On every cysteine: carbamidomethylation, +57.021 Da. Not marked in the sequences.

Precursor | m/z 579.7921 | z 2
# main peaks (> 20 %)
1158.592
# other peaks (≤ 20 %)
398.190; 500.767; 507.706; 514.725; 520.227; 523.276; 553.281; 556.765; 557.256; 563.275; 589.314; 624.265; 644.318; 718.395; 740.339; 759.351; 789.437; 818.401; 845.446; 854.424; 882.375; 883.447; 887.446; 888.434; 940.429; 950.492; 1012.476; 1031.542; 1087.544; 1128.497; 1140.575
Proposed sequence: ASLKDPAEAEK - probable, 90%
Calculated monoisotopic mass: 1157.5928 Da; Backbone bonds with an ion: 7 of 10; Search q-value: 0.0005; Taxon: Periconia digitata; Stretches of unproven order: P6-A9
Peak identities: 398.190 = b8-NH3(2+), 500.767 = y9(2+), 644.318 = y6, 759.351 = y7, 883.447 = b9, 887.446 = y8, 1012.476 = b10, 1087.544 = y10, 1158.592 = parent

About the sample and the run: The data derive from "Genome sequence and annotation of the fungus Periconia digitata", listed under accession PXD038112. Sample: Periconia digitata. Recorded for this sample: strain: Y3 (CNCM I-4278); material: mycelium. enzyme=trypsin. MS instrument: timsTOF Pro.